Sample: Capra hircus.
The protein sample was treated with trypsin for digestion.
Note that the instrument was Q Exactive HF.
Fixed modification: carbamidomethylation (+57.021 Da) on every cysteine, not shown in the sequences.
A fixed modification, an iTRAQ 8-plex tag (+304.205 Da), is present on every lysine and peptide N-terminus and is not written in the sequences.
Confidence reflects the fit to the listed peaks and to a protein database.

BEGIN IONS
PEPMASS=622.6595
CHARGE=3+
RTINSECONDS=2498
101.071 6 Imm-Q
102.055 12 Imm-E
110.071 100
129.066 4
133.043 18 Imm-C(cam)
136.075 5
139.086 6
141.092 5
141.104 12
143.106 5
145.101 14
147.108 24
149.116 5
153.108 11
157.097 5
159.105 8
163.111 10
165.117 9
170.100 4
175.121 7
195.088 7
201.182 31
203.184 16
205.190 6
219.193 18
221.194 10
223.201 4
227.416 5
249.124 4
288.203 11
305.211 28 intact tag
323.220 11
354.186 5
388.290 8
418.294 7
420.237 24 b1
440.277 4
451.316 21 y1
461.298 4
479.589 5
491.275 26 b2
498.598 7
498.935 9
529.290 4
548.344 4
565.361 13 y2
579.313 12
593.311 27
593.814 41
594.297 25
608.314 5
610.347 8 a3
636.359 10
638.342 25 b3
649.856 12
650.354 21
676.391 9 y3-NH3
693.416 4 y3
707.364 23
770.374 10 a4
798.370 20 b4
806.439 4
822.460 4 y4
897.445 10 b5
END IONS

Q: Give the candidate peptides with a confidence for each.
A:
#1 DAFCVFEQNK (prob. 99%)

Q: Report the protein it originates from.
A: Amine oxidase (LOC102170459, A0A452G0A7), residues 426 to 435 (other genes whose proteins hold it: 2).

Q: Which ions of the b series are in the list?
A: b1, b2, b3, b4 and b5.

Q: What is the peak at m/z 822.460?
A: The ion observed at m/z 822.460 is y4. It represents the last 4 residues (EQNK), charge 1+.

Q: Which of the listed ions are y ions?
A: y1, y2, y3 and y4.